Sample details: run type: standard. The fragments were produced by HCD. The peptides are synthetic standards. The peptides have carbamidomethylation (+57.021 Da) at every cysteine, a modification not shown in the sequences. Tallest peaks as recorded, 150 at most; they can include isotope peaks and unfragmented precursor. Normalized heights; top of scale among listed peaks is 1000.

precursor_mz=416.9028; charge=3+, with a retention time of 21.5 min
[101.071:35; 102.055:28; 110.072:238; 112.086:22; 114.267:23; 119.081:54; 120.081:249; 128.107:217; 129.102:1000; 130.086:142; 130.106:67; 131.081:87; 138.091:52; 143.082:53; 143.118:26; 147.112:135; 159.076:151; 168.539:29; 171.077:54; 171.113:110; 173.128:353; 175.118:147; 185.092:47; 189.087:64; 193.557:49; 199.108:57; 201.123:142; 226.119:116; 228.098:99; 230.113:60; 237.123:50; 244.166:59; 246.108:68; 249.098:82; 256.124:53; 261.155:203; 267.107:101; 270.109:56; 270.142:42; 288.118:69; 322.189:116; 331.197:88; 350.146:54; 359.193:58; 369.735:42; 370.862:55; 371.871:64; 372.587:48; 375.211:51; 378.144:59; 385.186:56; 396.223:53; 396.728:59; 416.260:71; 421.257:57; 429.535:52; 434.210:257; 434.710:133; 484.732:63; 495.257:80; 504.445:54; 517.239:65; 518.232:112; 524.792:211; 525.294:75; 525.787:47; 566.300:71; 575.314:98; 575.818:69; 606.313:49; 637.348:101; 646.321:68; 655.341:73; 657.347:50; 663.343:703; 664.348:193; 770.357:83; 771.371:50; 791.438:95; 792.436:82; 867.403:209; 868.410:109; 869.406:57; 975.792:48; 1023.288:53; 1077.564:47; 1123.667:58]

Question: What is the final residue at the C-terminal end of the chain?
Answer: Lysine, i.e. K.

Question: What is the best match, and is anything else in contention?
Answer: {"VTSGIKPASFNK": "99%"}

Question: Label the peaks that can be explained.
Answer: 147.112 is y1, 261.155 is y2, 131.081 is y2^2+, 495.257 is y4, 663.343 is y6, 791.438 is y7, 396.223 is y7^2+, 524.792 is y10^2+, 575.314 is y11^2+, 201.123 is b2, 129.102 is y1-H2O, 130.086 is y1-NH3, 646.321 is y6-NH3, 270.142 is b3-H2O, 173.128 is a2, 228.098 is int(TSG-H2O), 246.108 is int(TSG), 359.193 is int(TSGI), 517.239 is int(PASFN), 120.081 is imm. F, 130.106 is y1-H2O 13C, 525.294 is y10^2+ 13C, 575.818 is y11^2+ 13C, 664.348 is y6 13C, 792.436 is y7 13C

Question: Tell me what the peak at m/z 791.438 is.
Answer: m/z: 791.438 | Ion: y7 | Description: the last 7 residues (KPASFNK), charge 1+

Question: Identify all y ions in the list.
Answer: y1, y2, y4, y6, y7, y10 and y11.

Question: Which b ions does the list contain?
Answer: b2.

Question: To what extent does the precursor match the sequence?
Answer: Error -0.7 ppm vs. calculated m/z 416.9031.